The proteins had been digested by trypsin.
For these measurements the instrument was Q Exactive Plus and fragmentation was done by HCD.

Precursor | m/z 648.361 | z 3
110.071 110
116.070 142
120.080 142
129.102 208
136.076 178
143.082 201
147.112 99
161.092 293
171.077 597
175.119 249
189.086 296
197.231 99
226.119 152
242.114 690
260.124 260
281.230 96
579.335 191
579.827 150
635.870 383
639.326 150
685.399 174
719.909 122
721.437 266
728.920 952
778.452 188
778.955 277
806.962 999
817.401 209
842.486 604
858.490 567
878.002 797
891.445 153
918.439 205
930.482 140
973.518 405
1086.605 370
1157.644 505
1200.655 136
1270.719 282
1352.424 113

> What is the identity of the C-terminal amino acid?
Arginine, symbol R.

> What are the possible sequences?
- STAAGVSVIALDHGFTIKR (near certain)

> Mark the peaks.
- y15^2, 806.962
- y13^2, 728.920
- y17^2, 878.002
- b3-18, 242.114
- y16^2, 842.486
- b2-18, 171.077
- y7, 858.490
- y10, 1157.644
- y8, 973.518
- y11^2, 635.870
- y9, 1086.605
- b2, 189.086
- a2, 161.092
- y11, 1270.719
- y14^2 13C, 778.955
- y6, 721.437
- b3, 260.124
- y1, 175.119
- AA internal, 143.082
- y10^2, 579.335
- y14^2, 778.452
- y12^2, 685.399
- F immonium, 120.080
- y13-18^2, 719.909
- H immonium, 110.071

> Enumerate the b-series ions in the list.
b2 and b3.

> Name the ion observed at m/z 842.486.
The peak at m/z 842.486 belongs to y16^2, i.e. the last 16 residues (AGVSVIALDHGFTIKR), charge 2+.

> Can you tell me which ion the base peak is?
The ion y15^2 gives the peak at m/z 806.962; it corresponds to the last 15 residues (GVSVIALDHGFTIKR), charge 2+.

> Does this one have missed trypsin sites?
Total missed: 1 (after K18).